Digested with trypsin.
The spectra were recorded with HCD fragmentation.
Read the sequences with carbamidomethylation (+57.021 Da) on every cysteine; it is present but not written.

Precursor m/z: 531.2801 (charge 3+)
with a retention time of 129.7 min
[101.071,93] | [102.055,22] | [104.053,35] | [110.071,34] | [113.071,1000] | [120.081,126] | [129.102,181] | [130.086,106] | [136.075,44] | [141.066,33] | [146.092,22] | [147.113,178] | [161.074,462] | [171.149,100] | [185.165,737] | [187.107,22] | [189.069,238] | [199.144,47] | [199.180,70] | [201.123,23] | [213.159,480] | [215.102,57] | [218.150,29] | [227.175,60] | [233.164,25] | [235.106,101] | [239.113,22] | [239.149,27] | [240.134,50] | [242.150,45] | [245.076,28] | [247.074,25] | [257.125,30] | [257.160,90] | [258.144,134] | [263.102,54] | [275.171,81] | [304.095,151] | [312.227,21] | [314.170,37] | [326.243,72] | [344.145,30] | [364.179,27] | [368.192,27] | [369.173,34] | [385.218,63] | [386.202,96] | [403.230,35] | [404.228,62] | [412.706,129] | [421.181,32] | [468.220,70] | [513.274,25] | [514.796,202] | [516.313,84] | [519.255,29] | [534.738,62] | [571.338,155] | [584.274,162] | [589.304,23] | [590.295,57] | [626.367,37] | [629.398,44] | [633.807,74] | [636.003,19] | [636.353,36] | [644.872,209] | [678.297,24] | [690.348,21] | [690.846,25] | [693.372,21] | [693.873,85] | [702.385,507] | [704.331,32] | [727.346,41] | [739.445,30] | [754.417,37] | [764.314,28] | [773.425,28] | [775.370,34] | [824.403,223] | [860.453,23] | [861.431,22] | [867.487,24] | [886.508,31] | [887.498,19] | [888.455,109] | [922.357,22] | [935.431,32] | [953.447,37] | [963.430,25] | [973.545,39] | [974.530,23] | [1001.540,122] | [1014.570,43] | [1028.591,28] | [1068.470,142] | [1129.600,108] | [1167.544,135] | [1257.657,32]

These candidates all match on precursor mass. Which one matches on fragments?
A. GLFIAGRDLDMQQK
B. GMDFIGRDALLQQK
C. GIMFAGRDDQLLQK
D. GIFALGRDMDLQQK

Choose B, GMDFIGRDALLQQK. Per candidate, the matched b and y ions number 3 for A, 13 for B, 4 for C and 4 for D.

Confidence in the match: 99%
Matched peaks:
| m/z | ion |
|---|---|
| 101.07 | imm(Q) |
| 104.05 | imm(M) |
| 120.08 | imm(F) |
| 129.10 | y1-18 |
| 130.09 | y1-17 |
| 147.11 | y1 |
| 161.07 | a2 |
| 189.07 | b2 |
| 257.16 | y2-18 |
| 258.14 | y2-17 |
| 275.17 | y2 |
| 304.10 | b3 |
| 385.22 | y3-18 |
| 386.20 | y3-17 |
| 403.23 | y3 |
| 514.80 | y9(2+) |
| 516.31 | y4 |
| 571.34 | y10(2+) |
| 629.40 | y5 |
| 636.35 | y11-17(2+) |
| 644.87 | y11(2+) |
| 693.87 | y12-17(2+) |
| 702.39 | y12(2+) |
| 963.43 | b9 |
| 1028.59 | y9 |
Probably mixed in: VLLVVDEPHADWAK (3+, m/z 531.29): b2 213.16, y2 218.15, b3 326.24, y3 404.23, y4 519.26, y5 590.30, y6 727.35, y7 824.40, y8 953.45, y9 1068.47, y10 1167.54